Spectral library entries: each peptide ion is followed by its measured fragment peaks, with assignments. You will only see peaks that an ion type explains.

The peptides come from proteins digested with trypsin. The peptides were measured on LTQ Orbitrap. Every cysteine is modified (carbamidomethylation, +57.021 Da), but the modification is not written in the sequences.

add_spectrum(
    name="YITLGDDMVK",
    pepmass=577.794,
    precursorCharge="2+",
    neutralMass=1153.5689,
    peak_mz=np.array([129.103,136.076,147.113,187.144,215.140,246.181,249.161,277.156,288.083,360.194,377.224,378.206,419.126,492.252,607.279,664.298,777.383,878.432]),
    i=np.array([146,883,98,181,94,96,1000,175,101,94,108,70,75,133,60,366,174,740]),
    label=["y1-H2O","imm(Y)","y1","int IT-CO","int IT","y2","a2","b2","int GDD","b3-H2O","y3","b3","int GDDM","y4","y5","y6","y7","y8"]
)
Match confidence: 99%

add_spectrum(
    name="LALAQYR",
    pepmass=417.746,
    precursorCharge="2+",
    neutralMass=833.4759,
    peak_mz=np.array([136.076,157.134,158.093,175.119,185.129,200.104,292.130,313.190,321.158,338.182,449.218,466.241,520.252,537.279,633.333,650.364,721.402]),
    i=np.array([51,549,106,284,353,65,23,80,158,97,81,225,64,780,57,1000,686]),
    label=["imm(Y)","a2","y1-NH3","y1","b2","int AQ","int QY","int LAQ","y2-NH3","y2","y3-NH3","y3","y4-NH3","y4","y5-NH3","y5","y6"]
)
Match confidence: 99%

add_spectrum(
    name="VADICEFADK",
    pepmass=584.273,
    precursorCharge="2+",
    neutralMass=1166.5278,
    peak_mz=np.array([120.082,129.102,130.086,143.118,147.113,171.113,262.142,286.140,290.082,333.180,389.148,437.152,480.246,508.191,609.294,752.302,769.315,882.403,997.432,1068.466]),
    i=np.array([136,113,96,582,174,389,129,454,131,186,93,216,375,106,259,98,833,374,1000,701]),
    label=["imm(F)","y1-H2O","y1-NH3","a2","y1","b2","y2","b3","int CE","y3","int DIC","int CEF","y4","int CEFA","y5","y6-NH3","y6","y7","y8","y9"]
)
Match confidence: 99%